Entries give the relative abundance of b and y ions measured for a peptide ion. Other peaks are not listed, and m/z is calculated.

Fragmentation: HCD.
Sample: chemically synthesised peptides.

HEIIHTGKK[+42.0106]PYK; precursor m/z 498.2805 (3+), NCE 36
```
493.2769|100% = b4+
267.1088|97% = b2+
407.2289|85% = y3+
380.1928|83% = b3+
147.1128|50% = y1+
315.6715|34% = b5++
762.4509|33% = y6+
863.4985|33% = y7+
577.3344|30% = y4+
310.1761|27% = y2+
500.7823|16% = y8++
543.8063|15% = b9++
630.3358|15% = b5+
432.2529|14% = y7++
366.1954|10% = b6++
678.3877|10% = y11++
458.7536|7% = b8++
1000.5574|7% = y8+
705.4294|6% = y5+
394.7061|5% = b7++
381.7291|3% = y6++
592.3328|3% = b10++
613.8664|3% = y10++
731.3835|3% = b6+
788.4050|3% = b7+
557.3244|2% = y9++
673.8644|2% = b11++
916.4999|2% = b8+
247.1421|1% = b4++
```

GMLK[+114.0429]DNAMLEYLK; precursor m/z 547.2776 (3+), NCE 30
```
665.3868|100% = y5+
796.4274|55% = y6+
552.3028|40% = y4+
726.3818|40% = y11++
669.8397|32% = y10++
844.3982|27% = b7+
423.2602|24% = y3+
189.0692|22% = b2+
260.1969|18% = y2+
1096.5343|18% = y9+
147.1128|16% = y1+
867.4645|13% = y7+
981.5074|8% = y8+
333.1971|6% = y5++
398.7173|6% = y6++
302.1533|5% = b3+
773.3610|5% = b6+
975.4387|5% = b8+
422.7027|4% = b7++
659.3181|4% = b5+
544.2912|3% = b4+
609.2863|1% = b10++
747.3600|1% = b12++
```

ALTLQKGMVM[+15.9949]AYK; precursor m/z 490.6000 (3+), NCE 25
```
643.3358|100% = y11++
185.1284|16% = b2+
592.8120|15% = y10++
536.2699|8% = y9++
815.3790|7% = y7+
528.2487|6% = y4+
699.8778|5% = y12++
147.1128|3% = y1+
627.3171|3% = y5+
943.4740|3% = y8+
286.1761|2% = b3+
310.1761|2% = y2+
472.2406|2% = y8++
```

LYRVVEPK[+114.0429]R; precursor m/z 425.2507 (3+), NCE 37
```
514.3096|100% = y3+
580.8304|72% = y8++
175.1190|50% = y1+
433.2558|44% = b3+
532.3242|33% = b4+
631.3926|22% = b5+
643.3522|19% = y4+
499.2987|15% = y7++
760.4352|15% = b6+
257.6584|13% = y3++
417.2568|13% = y2+
841.4890|13% = y6+
742.4206|10% = y5+
266.6657|6% = b4++
217.1315|4% = b3++
277.1547|3% = b2+
```